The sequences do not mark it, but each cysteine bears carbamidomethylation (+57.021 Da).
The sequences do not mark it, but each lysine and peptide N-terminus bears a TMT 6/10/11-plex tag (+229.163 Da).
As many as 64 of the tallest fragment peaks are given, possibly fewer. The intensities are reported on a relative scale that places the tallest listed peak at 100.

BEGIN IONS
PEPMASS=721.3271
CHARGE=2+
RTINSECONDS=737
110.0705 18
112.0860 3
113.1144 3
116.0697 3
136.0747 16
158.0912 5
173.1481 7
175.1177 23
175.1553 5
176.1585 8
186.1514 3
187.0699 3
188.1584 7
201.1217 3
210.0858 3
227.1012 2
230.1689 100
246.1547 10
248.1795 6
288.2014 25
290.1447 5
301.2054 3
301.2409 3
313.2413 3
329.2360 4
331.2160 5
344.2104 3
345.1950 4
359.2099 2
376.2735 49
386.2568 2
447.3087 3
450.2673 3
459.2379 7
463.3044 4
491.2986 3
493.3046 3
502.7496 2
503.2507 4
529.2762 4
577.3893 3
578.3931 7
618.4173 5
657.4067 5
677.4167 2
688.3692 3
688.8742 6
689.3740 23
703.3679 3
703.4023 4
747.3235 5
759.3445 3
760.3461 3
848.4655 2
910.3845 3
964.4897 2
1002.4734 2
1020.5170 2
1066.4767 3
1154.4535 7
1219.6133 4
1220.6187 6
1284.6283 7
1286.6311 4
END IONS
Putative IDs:
1. NDQCYEDIR (secure)
Molecular formula: C56[13C]4H93N16[15N]O22S; Theoretical neutral mass: 1440.6506 Da; Precursor error: -7.6 ppm; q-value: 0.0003; Neutral mass: 1440.640 Da
Fragment annotation:
- 112.0860: immonium R-NH3
- 136.0747: immonium Y
- 158.0912: y1-NH3
- 175.1177: y1
- 230.1689: whole tag
- 288.2014: y2
- 344.2104: b1
- 459.2379: b2
- 747.3235: b4
- 910.3845: b5
- 1154.4535: b7

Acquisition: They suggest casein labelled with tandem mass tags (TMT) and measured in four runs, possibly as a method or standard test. Protease used: trypsin. Fragmentation: HCD.